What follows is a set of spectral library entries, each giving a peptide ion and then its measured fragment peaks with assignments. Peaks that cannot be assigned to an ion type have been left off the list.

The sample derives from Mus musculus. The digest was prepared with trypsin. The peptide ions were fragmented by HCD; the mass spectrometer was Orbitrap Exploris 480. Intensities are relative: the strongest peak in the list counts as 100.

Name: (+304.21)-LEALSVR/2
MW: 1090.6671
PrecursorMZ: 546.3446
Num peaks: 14
158.094 22 y1-17
175.120 100 y1
257.163 13 y2-17
274.189 10 y2
305.216 32 cleaved tag
344.195 11 y3-17
361.222 10 y3
390.306 18 a1
418.301 47 b1
618.383 49 b3
674.386 12 y6
731.467 24 b4
800.490 19 b5-18
818.500 20 b5
Probability correct: 95%

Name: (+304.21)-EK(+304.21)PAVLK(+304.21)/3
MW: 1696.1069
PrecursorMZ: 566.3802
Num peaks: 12
305.216 34 cleaved tag
406.265 11 a1
433.786 39 b2^2+
434.260 38 b1
451.323 62 y1
517.831 46 b4^2+
564.408 47 y2
623.909 16 b6^2+
632.439 27 y6^2+
663.478 17 y3
831.568 100 y5
866.566 15 b2
Probability correct: 95%

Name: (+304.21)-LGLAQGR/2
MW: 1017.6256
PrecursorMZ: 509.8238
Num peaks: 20
158.094 57 y1-17
175.120 100 y1
215.115 27 y2-17
232.142 23 y2
305.216 27 cleaved tag
343.174 13 y3-17
360.201 12 y3
370.211 10 internal-GLAQ
390.305 13 a1
414.213 16 y4-17
418.302 28 b1
431.239 18 y4
475.324 53 b2
544.323 13 y5
560.414 20 a3
584.319 17 y6-17
588.410 89 b3
601.346 61 y6
659.448 76 b4
787.506 16 b5
Probability correct: 99%

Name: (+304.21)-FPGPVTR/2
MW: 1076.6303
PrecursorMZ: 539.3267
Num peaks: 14
120.082 24 immonium F
158.093 17 y1-17
175.120 68 y1
259.142 17 y2-17
305.216 33 cleaved tag
351.205 31 internal-PGPV
424.291 27 a1
452.286 68 b1
455.264 18 y4-17
472.291 11 y4
606.362 87 b3
609.339 76 y6-17
626.366 100 y6
802.482 10 b5
Probability correct: 90%

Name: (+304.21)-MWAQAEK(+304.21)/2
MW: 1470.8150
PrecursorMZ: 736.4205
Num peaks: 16
305.216 64 cleaved tag
408.263 36 a1
436.258 100 b1
451.323 77 y1
580.366 36 y2
594.344 22 a2
622.339 56 b2
651.404 55 y3
693.376 54 b3
779.464 34 y4
793.440 19 a4
821.436 59 b4
850.501 37 y5
892.474 34 b5
1021.517 32 b6
1036.581 40 y6
Probability correct: 99%

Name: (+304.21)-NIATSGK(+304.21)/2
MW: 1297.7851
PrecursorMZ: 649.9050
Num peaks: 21
305.216 27 cleaved tag
391.265 12 a1
419.260 100 b1
451.323 19 y1
504.350 44 a2
508.345 41 y2
532.345 67 b2
575.388 14 a3
595.378 45 y3
603.383 66 b3
641.391 10 p-17^2+
676.435 7 a4
686.420 6 b4-18
696.426 63 y4
704.431 50 b4
763.468 9 a5
767.464 57 y5
773.453 6 b5-18
791.466 22 b5
848.486 12 b6
880.550 28 y6
Probability correct: 99%